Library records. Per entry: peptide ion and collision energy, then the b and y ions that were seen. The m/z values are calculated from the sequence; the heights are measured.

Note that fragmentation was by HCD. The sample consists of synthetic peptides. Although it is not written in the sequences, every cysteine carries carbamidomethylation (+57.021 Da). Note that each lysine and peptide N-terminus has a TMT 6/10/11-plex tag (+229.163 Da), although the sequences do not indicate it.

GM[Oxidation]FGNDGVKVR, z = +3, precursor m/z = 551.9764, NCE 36
175.1190 180 y1
274.1874 10 y2
287.1917 40 b1
316.2263 20 y3^2
394.2712 999 y5^2
434.2271 30 b2
451.7847 20 y6^2
508.8062 20 y7^2
537.3169 50 y8^2
581.2955 20 b3
610.8511 100 y9^2
690.8709 30 b9^2
740.4052 20 b10^2
787.5352 40 y5
867.3868 70 b6
902.5621 10 y6
924.4083 20 b7
1073.6265 20 y8

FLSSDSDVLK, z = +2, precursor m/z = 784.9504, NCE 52
376.2757 330 y1
377.2386 999 b1
489.3598 140 y2
490.3227 250 b2
577.3547 90 b3
588.4282 60 y3
664.3867 40 b4
703.4551 10 y4
779.4137 130 b5
866.4457 30 b6
981.4727 130 b7

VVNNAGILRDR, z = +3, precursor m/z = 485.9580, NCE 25
175.1190 500 y1
280.1692 20 y4^2
290.1459 40 y2
329.2386 60 b1
365.2219 50 y6^2
428.3070 50 b2
514.7834 20 y9^2
564.3176 110 y10^2
583.8640 70 b9^2
641.3774 999 b10^2
656.3929 180 b4
729.4366 40 y6
784.4515 110 b6

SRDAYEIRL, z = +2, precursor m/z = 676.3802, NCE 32
288.2030 260 y2
317.2022 20 b1
401.2871 999 y3
473.3033 90 b2
476.2403 70 b6^2
518.2827 20 y8^2
532.7823 40 b7^2
588.3303 270 b3
610.8329 480 b8^2
659.3674 110 b4
764.4301 210 y6
822.4307 20 b5
879.4570 80 y7
951.4733 629 b6
1064.5574 50 b7

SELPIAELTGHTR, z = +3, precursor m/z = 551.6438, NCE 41
175.1190 110 y1
207.1164 20 y3^2
235.6271 10 y4^2
276.1666 40 y2
286.1510 20 y5^2
317.2022 30 b1
413.2256 30 y3
446.2448 430 b2
470.2470 140 y4
559.3289 999 b3
571.2947 240 y5
656.3817 70 b4
684.3787 130 y6
769.4657 160 b5
813.4213 100 y7
840.5028 70 b6
884.4584 200 y8
969.5454 60 b7
997.5425 30 y9

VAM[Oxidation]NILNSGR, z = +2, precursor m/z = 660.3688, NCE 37
175.1190 608 y1
232.1404 188 y2
319.1725 188 y3
329.2386 999 b1
400.2757 536 b2
433.2154 145 y4
546.2994 217 y5
547.3112 130 b3
659.3835 159 y6
661.3541 290 b4
773.4265 434 y7
774.4381 290 b5
887.5222 87 b6
920.4619 29 y8
991.4990 116 y9
1001.5651 72 b7

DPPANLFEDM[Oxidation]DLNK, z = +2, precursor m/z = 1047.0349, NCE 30
345.1971 999 b1
376.2757 119 y1
442.2499 54 b2
490.3187 76 y2
603.4027 206 y3
610.3398 43 b4
718.4297 33 y4
724.3827 54 b5
826.4136 11 y12^2
837.4668 43 b6
865.4651 54 y5
874.9399 293 y13^2
980.4920 33 y6
984.5352 33 b7
1109.5345 22 y7
1113.5778 22 b8
1228.6047 65 b9
1256.6030 22 y8
1748.8727 65 y13

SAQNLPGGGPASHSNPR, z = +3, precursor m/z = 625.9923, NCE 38
175.1190 30 y1
272.1717 70 y2
305.6564 20 y5^2
317.2022 40 b1
349.1725 30 y6^2
386.2146 30 y3
388.2393 160 b2
433.2174 80 y8^2
461.7281 50 y9^2
473.2467 90 y4
490.2389 60 y10^2
516.2979 400 b3
518.7496 70 y11^2
567.2759 280 y12^2
610.3056 110 y5
630.3409 999 b4
697.3376 130 y6
743.4249 290 b5
768.3748 60 y7
865.4275 130 y8
897.4991 20 b7
922.4490 60 y9
954.5206 20 b8
979.4704 80 y10
1011.5421 50 b9
1036.4918 240 y11
1133.5447 609 y12

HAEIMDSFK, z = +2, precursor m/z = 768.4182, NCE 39
367.2291 909 b1
376.2757 789 y1
438.2662 480 b2
523.3442 290 y2
567.3088 939 b3
610.3762 999 y3
680.3929 430 b4
725.4031 370 y4
811.4333 220 b5
856.4436 350 y5
926.4603 619 b6
969.5276 350 y6
1169.6074 390 y8